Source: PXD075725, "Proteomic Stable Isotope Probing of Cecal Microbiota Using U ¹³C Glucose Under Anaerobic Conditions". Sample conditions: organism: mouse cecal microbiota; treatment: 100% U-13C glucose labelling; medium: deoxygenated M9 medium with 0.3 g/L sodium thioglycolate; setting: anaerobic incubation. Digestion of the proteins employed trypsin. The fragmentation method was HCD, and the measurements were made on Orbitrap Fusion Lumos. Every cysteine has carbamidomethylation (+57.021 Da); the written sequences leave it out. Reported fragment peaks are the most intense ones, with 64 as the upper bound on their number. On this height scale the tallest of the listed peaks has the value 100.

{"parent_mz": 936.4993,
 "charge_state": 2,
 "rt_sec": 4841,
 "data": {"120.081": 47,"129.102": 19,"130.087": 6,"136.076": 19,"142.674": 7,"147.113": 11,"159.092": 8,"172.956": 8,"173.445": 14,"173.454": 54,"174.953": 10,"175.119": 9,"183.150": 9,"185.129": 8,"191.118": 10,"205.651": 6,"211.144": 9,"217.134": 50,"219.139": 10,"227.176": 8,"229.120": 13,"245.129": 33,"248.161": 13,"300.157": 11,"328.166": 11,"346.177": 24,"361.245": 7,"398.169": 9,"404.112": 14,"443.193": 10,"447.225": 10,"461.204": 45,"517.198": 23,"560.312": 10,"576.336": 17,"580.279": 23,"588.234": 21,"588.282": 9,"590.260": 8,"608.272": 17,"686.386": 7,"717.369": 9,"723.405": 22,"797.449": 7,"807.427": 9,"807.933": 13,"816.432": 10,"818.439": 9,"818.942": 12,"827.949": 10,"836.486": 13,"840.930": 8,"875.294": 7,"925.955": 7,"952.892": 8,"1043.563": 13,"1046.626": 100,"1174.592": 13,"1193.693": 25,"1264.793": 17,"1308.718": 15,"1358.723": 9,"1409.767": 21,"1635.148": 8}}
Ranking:
1. FAPFTDFPIIFGSALTK (99%)
Modified residues: none
Elemental formula: C93H134N18O23
Error: -1.5 ppm
Neutral mass: 1870.984 Da
Fragment ions: 120.081 = F immonium | 129.102 = y1-H2O | 130.087 = y1-NH3 | 147.113 = y1 | 191.118 = a2 | 248.161 = y2 | 328.166 = internal PFT-H2O | 346.177 = internal PFT | 361.245 = y3 | 461.204 = internal PFTD | 576.336 = y6 | 608.272 = internal PFTDF | 723.405 = y7 | 818.439 = y15-H2O++ | 818.942 = y15-NH3++ | 836.486 = y8 | 1046.626 = y10 | 1193.693 = y11 | 1308.718 = y12 | 1409.767 = y13